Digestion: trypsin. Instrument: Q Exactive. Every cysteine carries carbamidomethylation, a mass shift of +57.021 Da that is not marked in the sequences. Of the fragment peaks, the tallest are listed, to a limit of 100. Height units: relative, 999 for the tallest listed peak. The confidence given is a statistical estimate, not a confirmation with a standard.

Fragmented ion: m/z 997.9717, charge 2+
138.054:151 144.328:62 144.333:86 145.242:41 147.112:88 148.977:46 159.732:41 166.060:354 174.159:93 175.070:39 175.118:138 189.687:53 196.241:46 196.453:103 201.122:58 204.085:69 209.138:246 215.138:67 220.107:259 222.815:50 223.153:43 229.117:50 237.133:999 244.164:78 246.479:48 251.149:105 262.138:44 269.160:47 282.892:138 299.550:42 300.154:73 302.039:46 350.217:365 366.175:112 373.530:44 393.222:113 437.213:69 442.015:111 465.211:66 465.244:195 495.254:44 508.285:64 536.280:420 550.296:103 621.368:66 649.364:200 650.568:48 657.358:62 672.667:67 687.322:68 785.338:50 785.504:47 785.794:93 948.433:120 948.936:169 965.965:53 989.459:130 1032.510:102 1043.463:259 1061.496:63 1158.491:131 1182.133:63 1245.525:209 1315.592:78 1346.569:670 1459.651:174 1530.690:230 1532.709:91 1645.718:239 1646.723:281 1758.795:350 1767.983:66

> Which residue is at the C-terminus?
R (arginine).

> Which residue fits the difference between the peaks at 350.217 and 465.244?
The peaks are 115.027 apart, matching aspartate (D) with residue mass 115.027.

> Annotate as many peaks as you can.
| m/z | ion |
|---|---|
| 175.118 | y1 +R |
| 393.222 | y3 +AF |
| 687.322 | y5 +MY |
| 1043.463 | y9 |
| 1158.491 | y10 +D |
| 1245.525 | y11 +S |
| 1346.569 | y12 +T |
| 1459.651 | y13 +I |
| 1530.690 | y14 +A |
| 1645.718 | y15 +D |
| 1758.795 | y16 +L |
| 948.433 | y17^2 +H |
| 237.133 | b2 +VH |
| 350.217 | b3 +L |
| 465.244 | b4 +D |
| 536.280 | b5 +A |
| 649.364 | b6 +I |
| 209.138 | a2 |
| 508.285 | a5 |
| 621.368 | a6 |
| 989.459 | p-17^2 |
| 201.122 | internal-LD-28 |
| 215.138 | internal-IT |
| 223.153 | internal-HL-28 |
| 229.117 | internal-LD |
| 251.149 | internal-HL |
| 300.154 | internal-LDA |
| 366.175 | internal-HLD |
| 437.213 | internal-HLDA |
| 948.936 | y17^2 13C |
| 1646.723 | y15 13C |

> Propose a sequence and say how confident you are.
  VHLDAITSDNAGNMYAFR (confidence 0.99)

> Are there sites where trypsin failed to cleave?
No missed cleavages.

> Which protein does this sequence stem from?
Hemopexin (hpxa, A0A671W147), residues 239 to 256; the same sequence is also encoded elsewhere (other genes: 1).